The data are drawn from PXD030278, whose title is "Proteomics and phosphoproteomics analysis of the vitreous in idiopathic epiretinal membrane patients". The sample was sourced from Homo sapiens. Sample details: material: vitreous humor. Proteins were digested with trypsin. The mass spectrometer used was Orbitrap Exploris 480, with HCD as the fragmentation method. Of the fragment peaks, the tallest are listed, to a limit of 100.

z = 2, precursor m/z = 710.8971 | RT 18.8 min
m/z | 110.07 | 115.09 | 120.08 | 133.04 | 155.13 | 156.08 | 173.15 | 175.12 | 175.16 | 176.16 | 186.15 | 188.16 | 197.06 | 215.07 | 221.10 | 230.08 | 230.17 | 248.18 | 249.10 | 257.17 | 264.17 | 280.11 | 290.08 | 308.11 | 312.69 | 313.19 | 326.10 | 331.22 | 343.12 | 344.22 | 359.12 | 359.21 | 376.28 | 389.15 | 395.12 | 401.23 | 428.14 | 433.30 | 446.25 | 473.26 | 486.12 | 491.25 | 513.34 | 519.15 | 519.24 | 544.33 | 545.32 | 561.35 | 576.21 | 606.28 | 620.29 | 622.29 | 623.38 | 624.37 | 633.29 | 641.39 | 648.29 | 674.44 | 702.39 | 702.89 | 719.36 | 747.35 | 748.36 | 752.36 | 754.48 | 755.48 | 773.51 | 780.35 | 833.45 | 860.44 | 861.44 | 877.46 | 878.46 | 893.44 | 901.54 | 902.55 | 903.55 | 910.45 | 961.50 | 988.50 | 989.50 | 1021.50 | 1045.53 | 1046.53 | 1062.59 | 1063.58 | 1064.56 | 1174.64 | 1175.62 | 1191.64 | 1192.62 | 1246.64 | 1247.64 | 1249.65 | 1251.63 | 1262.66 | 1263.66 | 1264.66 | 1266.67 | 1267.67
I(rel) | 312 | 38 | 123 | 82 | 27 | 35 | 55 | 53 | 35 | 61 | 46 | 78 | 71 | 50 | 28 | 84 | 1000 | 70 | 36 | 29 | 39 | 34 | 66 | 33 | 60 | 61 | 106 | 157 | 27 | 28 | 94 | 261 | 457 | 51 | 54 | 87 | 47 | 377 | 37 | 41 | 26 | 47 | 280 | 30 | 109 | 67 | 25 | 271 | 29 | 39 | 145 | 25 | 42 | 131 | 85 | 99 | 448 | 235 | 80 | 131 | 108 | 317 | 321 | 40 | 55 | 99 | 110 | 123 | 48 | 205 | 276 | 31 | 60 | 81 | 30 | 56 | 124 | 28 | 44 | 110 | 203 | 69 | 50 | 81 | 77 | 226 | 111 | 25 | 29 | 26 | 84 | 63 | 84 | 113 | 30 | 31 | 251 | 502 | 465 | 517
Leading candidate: [TMT6plex]-EC[Carbamidomethyl]EVLQGK[TMT6plex] - 99%
Molecular formula: C55[13C]8H107N13[15N]2O19S
Mass error: -0.1 ppm
Matched intensity: 41%
Bonds covered: 7 of 7
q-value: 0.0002
Source protein: Interphotoreceptor matrix proteoglycan 1 (IMPG1, Q17R60)
Location: 736-743
Species: Homo sapiens
Peak labels:
230.17  intact tag
376.28  y1+
648.29  b3+
433.30  y2+
747.35  b4+
561.35  y3+
359.21  b1+
674.44  y4+
860.44  b5+
331.22  a1+
620.29  a3+
702.89  parent-NH3++ isotope
988.50  b6+
773.51  y5+
519.24  b2+
719.36  a4+
133.04  imm. C(cam)
702.39  parent-NH3++
1062.59  y7+
544.33  y3-NH3+
902.55  y6+
389.15  internal C[Carbamidomethyl]EV
491.25  a2+